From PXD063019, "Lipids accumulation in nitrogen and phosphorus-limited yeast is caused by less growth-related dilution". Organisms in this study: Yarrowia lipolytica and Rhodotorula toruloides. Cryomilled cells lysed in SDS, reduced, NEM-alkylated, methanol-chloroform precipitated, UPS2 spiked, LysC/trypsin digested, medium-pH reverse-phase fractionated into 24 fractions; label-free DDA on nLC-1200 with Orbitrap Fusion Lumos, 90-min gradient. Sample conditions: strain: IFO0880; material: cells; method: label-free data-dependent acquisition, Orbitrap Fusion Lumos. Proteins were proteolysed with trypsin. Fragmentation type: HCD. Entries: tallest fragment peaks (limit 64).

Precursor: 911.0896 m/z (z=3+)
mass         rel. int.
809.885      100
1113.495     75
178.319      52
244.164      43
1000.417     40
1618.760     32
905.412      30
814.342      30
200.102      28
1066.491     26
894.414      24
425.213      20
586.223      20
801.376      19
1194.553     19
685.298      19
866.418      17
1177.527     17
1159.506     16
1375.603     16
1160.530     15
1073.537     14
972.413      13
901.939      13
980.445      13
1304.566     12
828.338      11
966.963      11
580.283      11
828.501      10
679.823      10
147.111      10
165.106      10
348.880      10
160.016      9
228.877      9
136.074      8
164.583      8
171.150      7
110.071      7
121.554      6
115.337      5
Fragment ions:
110.071	immonium H
147.111	y1
244.164	y2
425.213	int PNNV
586.223	b5
685.298	b6
801.376	y14-17^2+
809.885	y14^2+
814.342	b7
866.418	y15^2+
894.414	y7
905.412	precursor-17^3+
972.413	a8
1000.417	b8
1066.491	y9
1073.537	y18^2+
1113.495	b9
1159.506	b19^2+
1177.527	y10-17
1194.553	y10
1618.760	y14
Plausible peptides: {"N(deam)ADHFVEWIPNNVQTAHC(nem)DVAPK": "95%"}
Modified residues: deamidation on N1 and N-ethylmaleimide on C18
Chemical formula: C121H175N33O38S
Theoretical neutral mass: 2730.2497 Da
Error: -1.0 ppm
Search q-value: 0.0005